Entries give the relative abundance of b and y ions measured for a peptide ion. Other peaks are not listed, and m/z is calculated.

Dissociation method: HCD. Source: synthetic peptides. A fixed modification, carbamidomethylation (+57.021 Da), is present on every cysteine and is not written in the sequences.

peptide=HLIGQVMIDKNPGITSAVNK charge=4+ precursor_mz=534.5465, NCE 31
<pre>
886.499 = 44 y9
789.446 = 11 y8
779.423 = 28 b7
744.398 = 44 y14(2+)
702.377 = 51 b13(2+)
678.878 = 27 y13(2+)
648.383 = 85 b6
625.340 = 38 b11(2+)
622.336 = 26 y12(2+)
619.341 = 96 y6
549.314 = 100 b5
518.293 = 51 y5
431.261 = 11 y4
360.224 = 14 y3
261.156 = 44 y2
251.150 = 53 b2
147.113 = 49 y1
</pre>

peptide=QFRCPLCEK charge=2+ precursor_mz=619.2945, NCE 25
<pre>
1091.476 = 61 b8
962.455 = 57 y7
962.434 = 57 b7
802.403 = 57 b6
592.266 = 19 b4
555.265 = 27 y8(2+)
436.186 = 51 y3
276.155 = 41 y2
147.113 = 100 y1
</pre>

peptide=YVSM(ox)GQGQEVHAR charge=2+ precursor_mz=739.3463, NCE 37
<pre>
1215.553 = 14 y11
1128.521 = 4 y10
981.486 = 100 y9
924.465 = 16 y8
796.406 = 81 y7
739.385 = 18 y6
611.326 = 27 y5
608.280 = 4 y11(2+)
564.764 = 4 y10(2+)
491.247 = 4 y9(2+)
482.283 = 28 y4
383.215 = 51 y3
350.171 = 12 b3
263.139 = 27 b2
246.156 = 30 y2
175.119 = 26 y1
</pre>

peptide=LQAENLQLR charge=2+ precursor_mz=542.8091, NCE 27
<pre>
971.527 = 3 y8
910.499 = 1 b8
843.468 = 100 y7
797.415 = 1 b7
772.431 = 16 y6
669.357 = 1 b6
643.389 = 12 y5
556.273 = 1 b5
529.346 = 5 y4
486.267 = 7 y8(2+)
442.230 = 2 b4
422.238 = 1 y7(2+)
416.262 = 9 y3
386.719 = 1 y6(2+)
322.198 = 1 y5(2+)
313.187 = 8 b3
288.203 = 6 y2
242.150 = 44 b2
175.119 = 4 y1
</pre>

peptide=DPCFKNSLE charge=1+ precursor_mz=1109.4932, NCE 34
<pre>
994.466 = 34 y8
962.440 = 7 b8
897.413 = 6 y7
849.356 = 12 b7
762.324 = 17 b6
737.383 = 16 y6
648.281 = 10 b5
590.314 = 40 y5
520.186 = 30 b4
462.219 = 2 y4
373.118 = 100 b3
348.177 = 1 y3
261.145 = 3 y2
213.087 = 8 b2
148.060 = 1 y1
</pre>

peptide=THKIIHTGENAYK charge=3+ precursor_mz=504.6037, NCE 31
<pre>
919.427 = 13 y8
782.368 = 52 y7
705.878 = 9 y12(2+)
683.349 = 14 b12(2+)
681.320 = 31 y6
637.349 = 93 y11(2+)
624.299 = 14 y5
601.817 = 48 b11(2+)
573.301 = 12 y10(2+)
566.299 = 31 b10(2+)
516.759 = 12 y9(2+)
509.277 = 5 b9(2+)
495.256 = 10 y4
480.293 = 6 b4
460.217 = 24 y8(2+)
416.245 = 8 b7(2+)
381.213 = 7 y3
367.209 = 6 b3
365.722 = 55 b6(2+)
310.176 = 19 y2
239.114 = 100 b2
147.113 = 52 y1
</pre>

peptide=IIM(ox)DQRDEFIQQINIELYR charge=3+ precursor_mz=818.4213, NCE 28
<pre>
1533.737 = 4 b12
1405.678 = 14 b11
1289.721 = 4 y10
1277.620 = 41 b10
1176.637 = 39 y9
1170.586 = 4 y18(2+)
1164.535 = 50 b9
1114.044 = 32 y17(2+)
1048.579 = 54 y8
1040.526 = 11 y16(2+)
1017.467 = 19 b8
983.013 = 5 y15(2+)
937.477 = 7 b15(2+)
920.520 = 59 y7
888.424 = 3 b7
880.935 = 3 b14(2+)
823.914 = 10 b13(2+)
807.436 = 100 y6
773.397 = 1 b6
767.372 = 37 b12(2+)
703.343 = 28 b11(2+)
693.393 = 22 y5
645.364 = 3 y10(2+)
639.313 = 15 b10(2+)
617.296 = 3 b5
588.822 = 7 y9(2+)
582.771 = 40 b9(2+)
580.309 = 47 y4
524.793 = 3 y8(2+)
509.237 = 14 b8(2+)
489.238 = 3 b4
460.764 = 2 y7(2+)
451.266 = 12 y3
374.211 = 9 b3
338.182 = 11 y2
227.175 = 15 b2
175.119 = 9 y1
</pre>

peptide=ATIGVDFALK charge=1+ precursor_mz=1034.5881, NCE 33
<pre>
963.551 = 7 y9
888.483 = 7 b9
862.503 = 25 y8
775.398 = 25 b8
749.419 = 58 y7
704.361 = 23 b7
692.398 = 18 y6
593.329 = 75 y5
557.293 = 36 b6
478.302 = 100 y4
442.266 = 24 b5
343.198 = 56 b4
331.234 = 41 y3
286.176 = 8 b3
260.197 = 35 y2
173.092 = 9 b2
147.113 = 17 y1
</pre>

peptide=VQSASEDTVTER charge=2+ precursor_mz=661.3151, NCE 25
<pre>
1094.496 = 100 y10
1007.464 = 17 y9
936.427 = 22 y8
849.395 = 14 y7
720.352 = 9 y6
717.305 = 5 b7
611.781 = 10 y11(2+)
602.278 = 4 b6
547.752 = 4 y10(2+)
405.209 = 5 y3
315.166 = 12 b3
228.134 = 62 b2
175.119 = 9 y1
</pre>

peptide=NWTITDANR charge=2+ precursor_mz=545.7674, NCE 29
<pre>
976.485 = 2 y8
790.405 = 100 y7
689.358 = 39 y6
576.274 = 41 y5
488.746 = 1 y8(2+)
475.226 = 9 y4
402.177 = 7 b3
360.199 = 14 y3
301.130 = 28 b2
289.162 = 5 y2
175.119 = 3 y1
</pre>

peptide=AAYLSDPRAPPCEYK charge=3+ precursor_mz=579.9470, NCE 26
<pre>
1117.546 = 2 y9
833.898 = 8 y14(2+)
798.380 = 42 y13(2+)
793.355 = 1 y6
716.848 = 28 y12(2+)
660.306 = 19 y11(2+)
621.288 = 1 b6
570.296 = 1 b11(2+)
559.277 = 100 y9(2+)
506.261 = 1 b5
419.229 = 2 b4
310.176 = 4 y2
306.145 = 11 b3
147.113 = 3 y1
143.081 = 7 b2
</pre>